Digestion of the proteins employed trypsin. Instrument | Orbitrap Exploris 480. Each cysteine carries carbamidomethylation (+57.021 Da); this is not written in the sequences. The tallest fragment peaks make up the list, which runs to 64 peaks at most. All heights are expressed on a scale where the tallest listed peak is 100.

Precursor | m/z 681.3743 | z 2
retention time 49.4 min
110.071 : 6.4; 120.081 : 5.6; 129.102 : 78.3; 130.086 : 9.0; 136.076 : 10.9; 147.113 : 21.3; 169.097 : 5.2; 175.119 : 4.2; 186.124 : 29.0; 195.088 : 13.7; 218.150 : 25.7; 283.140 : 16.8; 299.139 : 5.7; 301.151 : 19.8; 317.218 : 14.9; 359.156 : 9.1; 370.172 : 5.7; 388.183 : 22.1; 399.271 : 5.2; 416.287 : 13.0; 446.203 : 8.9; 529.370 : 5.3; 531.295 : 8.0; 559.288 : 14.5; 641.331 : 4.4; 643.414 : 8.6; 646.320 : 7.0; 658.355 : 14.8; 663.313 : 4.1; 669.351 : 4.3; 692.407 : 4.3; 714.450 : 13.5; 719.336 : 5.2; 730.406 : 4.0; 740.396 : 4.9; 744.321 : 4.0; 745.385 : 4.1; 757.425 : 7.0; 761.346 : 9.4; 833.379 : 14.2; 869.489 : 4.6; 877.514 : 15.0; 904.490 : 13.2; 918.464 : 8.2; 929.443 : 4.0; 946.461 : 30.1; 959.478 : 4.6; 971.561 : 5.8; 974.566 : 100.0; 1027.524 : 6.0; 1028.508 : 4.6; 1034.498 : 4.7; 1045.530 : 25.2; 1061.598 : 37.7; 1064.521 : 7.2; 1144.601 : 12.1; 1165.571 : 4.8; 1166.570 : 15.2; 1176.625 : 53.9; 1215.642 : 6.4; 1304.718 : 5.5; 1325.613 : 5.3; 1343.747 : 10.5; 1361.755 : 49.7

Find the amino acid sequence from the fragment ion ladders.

A neutral mass of 1360.734 Da follows from the precursor at m/z 681.3743 with charge 2+.

y-ion series, C-terminus onward, starting at 19.018 (water plus a proton):
y1 147.113: +128.095 = K
y2 218.150: +71.037 = A
y3 317.218: +99.068 = V
y4 416.287: +99.069 = V
y5 529.370: +113.083 = L/I
y6 643.414: +114.044 = N
y7 714.450: +71.036 = A
y8 877.514: +163.064 = Y
y9 974.566: +97.052 = P
y10 1061.598: +87.032 = S
y11 1176.625: +115.027 = D
y12 1304.718: +128.093 = K
Subtract the last y ion from the whole peptide (MH+): 57.02 = G

Here is the b series, read from the N-terminus and starting from a proton (1.007):
b2 186.124: +185.117 = a gap (could be G + K, in either order)
b3 301.151: +115.027 = D
b4 388.183: +87.032 = S
b? 719.336: +331.153 = residues left unassigned
b? 833.379: +114.043 = N
b? 946.461: +113.082 = L/I
b? 1045.530: +99.069 = V
b? 1144.601: +99.071 = V
b? 1215.642: +71.041 = A
Delta mass, final b ion to full peptide (MH+ minus water): 128.09 = K

Result: GKDSPYANIVVAK, 1360.735 Da (calculated). These steps cannot tell L from I.

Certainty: secure, 99%
Fragment annotation: 129.102: y1-H2O; 130.086: y1-NH3; 136.076: imm(Y); 147.113: y1; 169.097: b2-NH3; 186.124: b2; 218.150: y2; 283.140: b3-H2O; 301.151: b3; 317.218: y3; 370.172: b4-H2O; 388.183: b4; 416.287: y4; 446.203: int. PYAN; 529.370: y5; 559.288: int. PYANI; 643.414: y6; 658.355: int. PYANIV; 714.450: y7; 719.336: b7; 833.379: b8; 877.514: y8; 918.464: a9; 929.443: b9-NH3; 946.461: b9; 974.566: y9; 1027.524: b10-H2O; 1028.508: b10-NH3; 1045.530: b10; 1061.598: y10; 1144.601: b11; 1176.625: y11; 1215.642: b12; 1304.718: y12